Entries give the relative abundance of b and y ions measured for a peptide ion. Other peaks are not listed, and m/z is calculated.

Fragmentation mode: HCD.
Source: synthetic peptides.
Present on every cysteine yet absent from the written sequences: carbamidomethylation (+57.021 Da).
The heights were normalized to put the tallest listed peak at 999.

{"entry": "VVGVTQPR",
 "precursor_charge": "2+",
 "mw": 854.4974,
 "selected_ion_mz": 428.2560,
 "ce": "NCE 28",
 "msms": [[199.144, 380, "b2+"], [256.166, 120, "b3+"], [272.172, 50, "y2+"], [300.677, 10, "y5++"], [355.234, 10, "b4+"], [378.722, 50, "y7++"], [400.230, 30, "y3+"], [501.278, 210, "y4+"], [600.346, 40, "y5+"], [657.368, 999, "y6+"], [756.436, 70, "y7+"]]}

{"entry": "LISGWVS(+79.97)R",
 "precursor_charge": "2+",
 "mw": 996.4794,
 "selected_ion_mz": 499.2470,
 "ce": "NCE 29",
 "msms": [[175.119, 140, "y1+"], [227.175, 589, "b2+"], [314.207, 70, "b3+"], [342.117, 60, "y2+"], [441.186, 40, "y3+"], [627.265, 60, "y4+"], [684.286, 170, "y5+"], [771.319, 999, "y6+"], [884.403, 70, "y7+"]]}

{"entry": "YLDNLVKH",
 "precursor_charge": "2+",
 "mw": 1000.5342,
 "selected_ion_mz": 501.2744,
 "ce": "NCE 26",
 "msms": [[156.077, 390, "y1+"], [277.155, 290, "b2+"], [284.172, 140, "y2+"], [305.687, 20, "y5++"], [363.201, 90, "y6++"], [383.240, 100, "y3+"], [392.182, 90, "b3+"], [419.743, 230, "y7++"], [496.324, 60, "y4+"], [506.225, 40, "b4+"], [610.367, 170, "y5+"], [619.309, 100, "b5+"], [718.377, 70, "b6+"], [725.394, 999, "y6+"], [838.478, 220, "y7+"], [846.472, 20, "b7+"]]}

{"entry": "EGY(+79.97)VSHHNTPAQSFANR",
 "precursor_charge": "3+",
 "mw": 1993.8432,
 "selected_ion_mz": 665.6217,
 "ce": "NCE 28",
 "msms": [[175.119, 50, "y1+"], [187.071, 20, "b2+"], [289.162, 10, "y2+"], [360.199, 130, "y3+"], [361.683, 20, "y6++"], [430.101, 90, "b3+"], [445.728, 729, "y8++"], [496.251, 80, "y9++"], [502.685, 70, "b8++"], [507.267, 190, "y4+"], [529.169, 20, "b4+"], [553.209, 190, "b9++"], [594.299, 639, "y5+"], [621.802, 120, "y11++"], [637.253, 120, "b11++"], [690.332, 80, "y12++"], [701.283, 60, "b12++"], [722.358, 470, "y6+"], [733.848, 170, "y13++"], [753.260, 40, "b6+"], [783.382, 110, "y14++"], [793.395, 290, "y7+"], [890.448, 999, "y8+"], [904.897, 90, "y15++"], [933.408, 100, "y16++"], [991.496, 90, "y9+"], [1004.362, 20, "b8+"], [1242.597, 10, "y11+"]]}

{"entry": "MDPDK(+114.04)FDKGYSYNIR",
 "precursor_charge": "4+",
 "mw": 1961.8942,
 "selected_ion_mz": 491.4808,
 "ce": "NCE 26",
 "msms": [[175.119, 60, "y1+"], [201.627, 10, "y3++"], [247.075, 310, "b2+"], [283.158, 30, "y4++"], [288.203, 110, "y2+"], [326.674, 20, "y5++"], [351.150, 10, "b5++"], [402.246, 490, "y3+"], [500.764, 30, "y8++"], [502.256, 20, "y11+++"], [540.599, 10, "y12+++"], [558.278, 90, "y9++"], [565.309, 170, "y4+"], [572.950, 999, "y13+++"], [574.756, 10, "b9++"], [611.292, 190, "y14+++"], [631.812, 140, "y10++"], [652.341, 130, "y5+"], [656.287, 30, "b10++"], [699.803, 110, "b11++"], [701.292, 20, "b5+"], [752.881, 30, "y11++"], [781.335, 10, "b12++"], [810.394, 60, "y12++"], [815.405, 20, "y6+"], [872.426, 70, "y7+"]]}

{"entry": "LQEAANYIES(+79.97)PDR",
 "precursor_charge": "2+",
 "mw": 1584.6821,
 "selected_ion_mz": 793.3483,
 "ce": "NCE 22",
 "msms": [[175.119, 150, "y1+"], [242.150, 999, "b2+"], [371.193, 500, "b3+"], [387.199, 310, "y3+"], [442.230, 350, "b4+"], [513.267, 270, "b5+"], [554.197, 400, "y4+"], [627.310, 180, "b6+"], [672.777, 160, "y11++"], [683.240, 320, "y5+"], [736.806, 220, "y12++"], [790.373, 240, "b7+"], [796.324, 559, "y6+"], [903.457, 240, "b8+"], [959.387, 440, "y7+"], [1032.500, 130, "b9+"], [1073.430, 599, "y8+"], [1144.467, 500, "y9+"], [1215.504, 539, "y10+"], [1344.547, 739, "y11+"]]}

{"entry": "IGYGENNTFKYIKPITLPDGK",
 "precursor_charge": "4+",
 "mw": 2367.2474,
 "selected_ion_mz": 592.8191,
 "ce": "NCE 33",
 "msms": [[147.113, 80, "y1+"], [171.113, 290, "b2+"], [204.134, 719, "y2+"], [208.611, 10, "y4++"], [319.161, 50, "y3+"], [334.176, 10, "b3+"], [416.214, 969, "y4+"], [420.745, 370, "y8++"], [484.792, 110, "y9++"], [529.298, 140, "y5+"], [617.012, 30, "y16+++"], [622.866, 40, "y11++"], [630.346, 410, "y6+"], [660.026, 20, "y17+++"], [679.033, 210, "y18+++"], [686.914, 70, "y12++"], [733.388, 130, "y19+++"], [741.388, 30, "b20+++"], [743.430, 120, "y7+"], [752.395, 170, "y20+++"], [760.448, 50, "y13++"], [810.972, 80, "y14++"], [813.420, 10, "b14++"], [840.483, 999, "y8+"], [867.993, 80, "y15++"], [920.486, 20, "b16++"], [925.015, 130, "y16++"], [968.578, 190, "y9+"], [989.536, 70, "y17++"], [1018.047, 270, "y18++"], [1081.662, 40, "y10+"], [1244.725, 70, "y11+"], [1287.600, 140, "b11+"], [1372.820, 30, "y12+"]]}

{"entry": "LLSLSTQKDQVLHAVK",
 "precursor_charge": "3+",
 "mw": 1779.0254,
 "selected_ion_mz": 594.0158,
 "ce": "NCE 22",
 "msms": [[147.113, 10, "y1+"], [227.175, 200, "b2+"], [314.207, 30, "b3+"], [519.309, 20, "y9++"], [567.361, 20, "y5+"], [607.343, 10, "b11++"], [633.862, 50, "y11++"], [677.378, 160, "y12++"], [733.920, 90, "y13++"], [777.436, 999, "y14++"], [817.467, 20, "b15++"], [833.978, 90, "y15++"]]}